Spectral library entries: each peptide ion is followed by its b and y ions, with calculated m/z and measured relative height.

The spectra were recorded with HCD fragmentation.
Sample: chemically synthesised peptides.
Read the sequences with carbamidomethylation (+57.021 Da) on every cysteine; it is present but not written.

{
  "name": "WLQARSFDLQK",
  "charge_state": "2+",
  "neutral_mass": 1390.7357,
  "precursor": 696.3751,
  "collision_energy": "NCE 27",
  "mz": [147.1128,275.1714,300.1707,388.2554,428.2292,499.2664,502.7511,503.2824,546.7935,559.2931,603.3355,623.3224,650.3508,655.3674,737.3828,742.3995,889.4679,893.4839,964.5211,1004.4948,1092.5796,1117.5789,1205.6637,1245.6375],
  "relInt": [0.64,0.31,0.28,0.81,0.09,0.02,0.15,0.10,0.25,0.16,0.20,0.15,0.03,0.10,0.06,0.03,0.08,0.04,0.13,1.00,0.28,0.53,0.05,0.54],
  "annotation": ["y1","y2","b2","y3","b3","b4","b8^2","y4","y9^2","b9^2","y10^2","b10^2","y5","b5","y6","b6","b7","y7","y8","b8","y9","b9","y10","b10"]
}

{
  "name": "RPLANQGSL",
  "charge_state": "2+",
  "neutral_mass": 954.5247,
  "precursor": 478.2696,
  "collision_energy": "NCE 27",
  "mz": [132.1019,219.1339,254.1611,276.1554,276.6663,340.6956,367.2452,369.2063,404.2140,412.7223,438.2823,518.2569,552.3253,680.3839,737.4053,824.4373],
  "relInt": [0.55,0.55,0.11,0.11,0.10,0.34,0.18,0.56,0.28,0.30,0.25,0.03,0.41,0.59,1.00,0.80],
  "annotation": ["y1","y2","b2","y3","b5^2","b6^2","b3","b7^2","y4","b8^2","b4","y5","b5","b6","b7","b8"]
}

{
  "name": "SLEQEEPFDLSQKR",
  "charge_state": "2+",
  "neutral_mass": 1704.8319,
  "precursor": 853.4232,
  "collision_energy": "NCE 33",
  "mz": [175.1190,201.1234,303.2139,330.1660,431.2725,458.2245,495.7720,518.3045,587.2672,624.8146,631.3886,688.8439,716.3098,746.4155,753.3652,893.4839,990.5367,1119.5793,1248.6219,1376.6804,1505.7230],
  "relInt": [0.09,0.19,0.03,0.09,0.03,0.05,0.09,0.11,0.08,0.01,0.24,0.03,0.03,0.09,0.06,0.05,1.00,0.27,0.22,0.07,0.04],
  "annotation": ["y1","b2","y2","b3","y3","b4","y8^2","y4","b5","y10^2","y5","y11^2","b6","y6","y12^2","y7","y8","y9","y10","y11","y12"]
}

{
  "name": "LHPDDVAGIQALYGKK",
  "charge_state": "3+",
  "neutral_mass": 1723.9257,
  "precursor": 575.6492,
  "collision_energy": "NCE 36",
  "mz": [147.1128,251.1503,275.2078,332.2292,374.6848,403.1956,495.2926,578.2569,608.3766,677.3253,679.4138,737.8986,748.3624,805.3839,807.4723,918.4680,920.5564,977.5778,1046.5265,1048.6150,1147.6833,1262.7103,1377.7373],
  "relInt": [0.11,1.00,0.13,0.28,0.06,0.03,0.49,0.22,0.27,0.31,0.49,0.08,0.07,0.68,0.33,0.11,0.07,0.33,0.02,0.34,0.02,0.06,0.06],
  "annotation": ["y1","b2","y2","y3","b7^2","b8^2","y4","b5","y5","b6","y6","y14^2","b7","b8","y7","b9","y8","y9","b10","y10","y11","y12","y13"]
}

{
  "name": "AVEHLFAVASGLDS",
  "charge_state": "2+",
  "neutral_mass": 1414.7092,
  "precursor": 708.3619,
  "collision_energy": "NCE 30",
  "mz": [106.0499,171.1128,221.0768,334.1609,384.7056,391.1823,434.2398,437.2143,469.7584,478.2144,513.2744,541.7851,549.2515,550.2984,648.3199,697.3668,719.3570,768.4039,867.4723,938.5094,1025.5415,1082.5629,1195.6470],
  "relInt": [0.08,0.18,0.73,0.08,0.05,0.08,0.17,0.24,0.12,0.16,0.05,0.04,0.17,0.52,0.02,0.50,0.01,0.95,1.00,0.53,0.12,0.32,0.09],
  "annotation": ["y1","b2","y2","y3","b7^2","y4","b8^2","b4","b9^2","y5","b10^2","b11^2","y6","b5","y7","b6","y8","b7","b8","b9","b10","b11","b12"]
}